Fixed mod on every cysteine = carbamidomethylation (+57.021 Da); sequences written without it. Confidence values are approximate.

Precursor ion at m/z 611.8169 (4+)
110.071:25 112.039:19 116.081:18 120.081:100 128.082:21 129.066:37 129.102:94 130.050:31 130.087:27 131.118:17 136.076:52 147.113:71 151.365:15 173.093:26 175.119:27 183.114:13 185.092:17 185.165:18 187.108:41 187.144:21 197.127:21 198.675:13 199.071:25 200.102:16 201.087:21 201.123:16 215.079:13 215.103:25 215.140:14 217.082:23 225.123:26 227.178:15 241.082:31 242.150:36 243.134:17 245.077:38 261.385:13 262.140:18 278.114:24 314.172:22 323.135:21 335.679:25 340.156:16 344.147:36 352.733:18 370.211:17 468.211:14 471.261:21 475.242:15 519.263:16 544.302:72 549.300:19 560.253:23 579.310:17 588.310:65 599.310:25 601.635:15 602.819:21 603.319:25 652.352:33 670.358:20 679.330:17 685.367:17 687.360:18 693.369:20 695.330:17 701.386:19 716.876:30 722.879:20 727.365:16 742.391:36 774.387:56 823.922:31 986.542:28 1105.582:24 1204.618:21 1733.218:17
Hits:
* LQQTQAQVDEVVDIM[Oxidation]RVNVDK (prob. 0.99)
Mods: oxidation on M15 | Calculated mass: 2443.2377 Da | Precursor error: +0.3 ppm | Intensity explained: 35% | Bonds covered: 14 of 20 | Order not shown by the fragments: L1-Q2, D13-V17, N18-V19
Ion assignments:
129.102: y1-H2O
130.087: y1-NH3
147.113: y1
225.123: b2-NH3
242.150: b2
262.140: y2
314.172: internal VVD
344.147: internal VDE
370.211: b3
471.261: b4
475.242: y4
599.310: b5
602.819: y10++
603.319: y10++ isotope
652.352: y11++
670.358: b6
716.876: y12++
742.391: y13-CH4SO++
774.387: y13++
823.922: y14++
1105.582: y9
1204.618: y10

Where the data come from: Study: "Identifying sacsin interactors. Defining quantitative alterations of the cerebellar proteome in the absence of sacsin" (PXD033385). The study's record names Homo sapiens and Mus musculus. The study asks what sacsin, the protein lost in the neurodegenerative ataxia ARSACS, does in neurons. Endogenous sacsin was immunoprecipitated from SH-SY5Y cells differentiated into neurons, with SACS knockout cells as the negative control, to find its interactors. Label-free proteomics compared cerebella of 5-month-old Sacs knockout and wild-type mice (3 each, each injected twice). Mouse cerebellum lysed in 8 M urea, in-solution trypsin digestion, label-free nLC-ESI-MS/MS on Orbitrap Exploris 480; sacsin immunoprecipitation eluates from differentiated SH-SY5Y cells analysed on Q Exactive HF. Recorded for this sample: strain: C57BL/6; material: cerebellum; genotype: Sacs knockout; extract: whole tissue lysate (8 M urea); method: Orbitrap Exploris 480. The protease used was trypsin. The technique used to fragment the peptides was HCD.